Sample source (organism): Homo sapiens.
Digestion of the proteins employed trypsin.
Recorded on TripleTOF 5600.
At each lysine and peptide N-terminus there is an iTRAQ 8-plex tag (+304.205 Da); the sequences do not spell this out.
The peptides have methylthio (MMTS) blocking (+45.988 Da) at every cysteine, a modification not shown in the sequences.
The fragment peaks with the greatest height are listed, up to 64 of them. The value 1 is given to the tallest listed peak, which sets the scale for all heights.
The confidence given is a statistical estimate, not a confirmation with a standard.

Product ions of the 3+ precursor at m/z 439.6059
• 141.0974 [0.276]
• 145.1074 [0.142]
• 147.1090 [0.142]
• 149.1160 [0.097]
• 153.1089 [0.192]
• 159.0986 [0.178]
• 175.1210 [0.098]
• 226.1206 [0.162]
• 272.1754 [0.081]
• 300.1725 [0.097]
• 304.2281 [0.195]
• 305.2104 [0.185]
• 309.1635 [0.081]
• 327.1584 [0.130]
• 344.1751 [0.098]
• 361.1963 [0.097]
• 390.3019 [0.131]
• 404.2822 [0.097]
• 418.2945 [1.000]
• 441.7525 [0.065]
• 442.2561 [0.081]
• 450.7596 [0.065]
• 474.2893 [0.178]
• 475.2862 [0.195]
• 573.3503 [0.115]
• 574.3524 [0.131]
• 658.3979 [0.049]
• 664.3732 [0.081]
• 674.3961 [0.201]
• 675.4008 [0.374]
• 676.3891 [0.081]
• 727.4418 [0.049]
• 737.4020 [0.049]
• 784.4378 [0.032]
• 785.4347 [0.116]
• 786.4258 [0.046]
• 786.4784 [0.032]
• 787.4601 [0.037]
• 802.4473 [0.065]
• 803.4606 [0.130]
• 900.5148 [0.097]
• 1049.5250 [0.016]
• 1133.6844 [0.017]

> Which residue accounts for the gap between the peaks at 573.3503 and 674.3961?
The gap comes to 101.0458. The residue that fits is threonine (T), residue mass 101.0477.

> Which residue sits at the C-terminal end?
Arginine [R].

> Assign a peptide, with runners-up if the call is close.
IPQTVLWR, firm

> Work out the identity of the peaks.
175.12 = y1; 305.21 = intact tag; 344.18 = y2-NH3; 361.20 = y2; 390.30 = a1; 418.29 = b1; 474.29 = y3; 573.35 = y4; 674.40 = y5; 784.44 = y6-H2O; 785.43 = y6-NH3; 802.45 = y6

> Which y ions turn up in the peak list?
y1, y2, y3, y4, y5 and y6.